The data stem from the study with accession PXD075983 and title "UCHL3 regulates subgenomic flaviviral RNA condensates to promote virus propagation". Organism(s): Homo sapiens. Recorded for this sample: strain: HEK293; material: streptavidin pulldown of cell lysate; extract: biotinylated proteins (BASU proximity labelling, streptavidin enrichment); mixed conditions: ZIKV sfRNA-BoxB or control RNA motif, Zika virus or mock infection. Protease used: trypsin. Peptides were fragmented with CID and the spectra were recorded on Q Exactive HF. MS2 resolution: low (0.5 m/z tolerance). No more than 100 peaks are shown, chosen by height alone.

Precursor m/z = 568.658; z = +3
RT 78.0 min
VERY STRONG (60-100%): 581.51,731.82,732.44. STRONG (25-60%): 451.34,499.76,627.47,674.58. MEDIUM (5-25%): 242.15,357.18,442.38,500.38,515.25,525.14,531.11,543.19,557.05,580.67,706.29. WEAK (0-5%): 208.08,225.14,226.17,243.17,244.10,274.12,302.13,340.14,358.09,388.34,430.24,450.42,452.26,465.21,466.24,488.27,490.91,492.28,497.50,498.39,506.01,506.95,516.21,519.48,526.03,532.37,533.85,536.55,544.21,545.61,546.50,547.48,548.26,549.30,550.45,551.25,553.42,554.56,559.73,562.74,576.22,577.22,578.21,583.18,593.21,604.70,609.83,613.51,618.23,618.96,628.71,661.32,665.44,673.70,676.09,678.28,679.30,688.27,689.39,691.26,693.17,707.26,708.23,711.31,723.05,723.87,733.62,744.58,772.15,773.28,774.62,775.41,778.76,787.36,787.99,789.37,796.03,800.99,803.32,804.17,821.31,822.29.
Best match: IQDWYDK[TMTpro]K[TMTpro]
Match probability: 99%
Chemical formula: C67[13C]14H124N14[15N]4O21; Theoretical neutral mass: 1702.9540 Da; Protein match: Keratin, type I cytoskeletal 9 (KRT9, P35527)
Assigned peaks:
y6++ 731.82
y4++ 581.51
y3++ 499.76
y1 451.34
y5++ 674.58
b7++ 627.47
y2++ 442.38
b2 242.15
b4 543.19
b3 357.18
y7+++ 531.11
b5 706.29
y1 iso1 452.26
b6 821.31
b2-NH3 225.14
b4 iso1 544.21
b5 iso1 707.26
b6 iso1 822.29
b3 iso1 358.09